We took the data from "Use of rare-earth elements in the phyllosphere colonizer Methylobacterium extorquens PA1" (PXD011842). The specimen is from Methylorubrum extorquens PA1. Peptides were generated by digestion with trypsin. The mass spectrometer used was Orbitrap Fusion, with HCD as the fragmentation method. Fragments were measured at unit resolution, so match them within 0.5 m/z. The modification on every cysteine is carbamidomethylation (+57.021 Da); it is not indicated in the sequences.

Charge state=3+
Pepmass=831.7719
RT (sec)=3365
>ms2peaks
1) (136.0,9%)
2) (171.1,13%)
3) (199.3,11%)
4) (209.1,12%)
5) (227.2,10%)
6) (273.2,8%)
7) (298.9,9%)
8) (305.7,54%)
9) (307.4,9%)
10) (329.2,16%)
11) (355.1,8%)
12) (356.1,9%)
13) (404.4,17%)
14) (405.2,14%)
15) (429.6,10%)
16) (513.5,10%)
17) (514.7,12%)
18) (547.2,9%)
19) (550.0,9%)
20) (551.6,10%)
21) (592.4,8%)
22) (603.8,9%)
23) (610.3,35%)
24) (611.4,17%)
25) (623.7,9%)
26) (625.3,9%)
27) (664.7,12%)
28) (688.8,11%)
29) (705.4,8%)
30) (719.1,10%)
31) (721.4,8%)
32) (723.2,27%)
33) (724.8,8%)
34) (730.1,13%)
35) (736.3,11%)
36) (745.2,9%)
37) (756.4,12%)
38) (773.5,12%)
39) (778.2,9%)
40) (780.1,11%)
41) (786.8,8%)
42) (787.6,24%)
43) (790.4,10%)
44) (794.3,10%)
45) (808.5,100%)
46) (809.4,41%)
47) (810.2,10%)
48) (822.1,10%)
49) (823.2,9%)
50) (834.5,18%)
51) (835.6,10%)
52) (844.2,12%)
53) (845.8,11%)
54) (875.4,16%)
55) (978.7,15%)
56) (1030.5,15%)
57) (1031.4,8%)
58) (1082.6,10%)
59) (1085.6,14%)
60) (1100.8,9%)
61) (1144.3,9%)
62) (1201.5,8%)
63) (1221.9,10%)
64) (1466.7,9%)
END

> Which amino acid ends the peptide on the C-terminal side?
Arginine, symbol R.

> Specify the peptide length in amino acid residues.
25 amino acid residues.

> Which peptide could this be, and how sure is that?
PETKPAPLPPATEDAGLPTPPSPGR
Estimated confidence: high
Alternatives: n/a

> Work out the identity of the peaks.
227.2  b2
305.7  y6²⁺
329.2  y3
514.7  b10²⁺
610.3  y6
611.4  y6 iso1
721.4  b7
786.8  b16²⁺
790.4  y8-H2O
808.5  y8
809.4  y8 iso1
834.5  b8
835.6  b8 iso1
978.7  y10
1030.5  b21-H2O²⁺
1082.6  b11-NH3

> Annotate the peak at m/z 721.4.
It is b7 at m/z 721.4: the first 7 residues (PETKPAP), charge 1+.

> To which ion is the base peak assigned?
The ion observed at m/z 808.5 is y8. It represents the last 8 residues (PTPPSPGR), charge 1+.

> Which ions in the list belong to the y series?
y3, y6, y8 and y10.